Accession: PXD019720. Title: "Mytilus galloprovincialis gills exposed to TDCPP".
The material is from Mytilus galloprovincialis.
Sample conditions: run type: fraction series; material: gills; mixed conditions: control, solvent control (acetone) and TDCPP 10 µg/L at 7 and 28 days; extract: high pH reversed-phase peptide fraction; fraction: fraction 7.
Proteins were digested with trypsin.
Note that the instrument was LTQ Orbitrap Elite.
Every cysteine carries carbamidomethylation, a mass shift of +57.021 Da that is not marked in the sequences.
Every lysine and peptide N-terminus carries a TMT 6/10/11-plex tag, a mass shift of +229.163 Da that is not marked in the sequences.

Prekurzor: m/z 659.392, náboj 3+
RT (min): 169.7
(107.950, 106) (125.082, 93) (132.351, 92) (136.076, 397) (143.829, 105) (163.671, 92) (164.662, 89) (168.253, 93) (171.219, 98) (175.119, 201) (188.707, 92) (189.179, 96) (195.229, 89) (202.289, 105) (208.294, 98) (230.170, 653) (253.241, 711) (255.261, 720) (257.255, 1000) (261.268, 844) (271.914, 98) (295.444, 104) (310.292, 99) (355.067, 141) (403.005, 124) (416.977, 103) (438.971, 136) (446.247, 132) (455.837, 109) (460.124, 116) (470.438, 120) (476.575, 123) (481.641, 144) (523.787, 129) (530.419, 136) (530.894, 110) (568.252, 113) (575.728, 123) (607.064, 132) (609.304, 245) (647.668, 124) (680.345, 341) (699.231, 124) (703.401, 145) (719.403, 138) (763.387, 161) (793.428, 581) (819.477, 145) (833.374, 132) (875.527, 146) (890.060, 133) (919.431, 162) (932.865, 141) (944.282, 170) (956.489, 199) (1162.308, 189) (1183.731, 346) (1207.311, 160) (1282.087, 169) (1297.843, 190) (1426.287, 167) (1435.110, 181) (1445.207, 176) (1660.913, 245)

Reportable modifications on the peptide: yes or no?
None.

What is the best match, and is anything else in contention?
ESYAIYIYKVLR - 98%

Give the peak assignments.
230.170 = intact tag; 793.428 = b5+; 136.076 = imm Y; 1183.731 = y7+; 680.345 = b4+; 609.304 = b3+; 175.119 = y1+; 956.489 = b6+; 446.247 = b2+

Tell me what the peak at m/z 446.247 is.
Peak m/z 446.247 -> b2+: the first 2 residues (ES), charge 1+.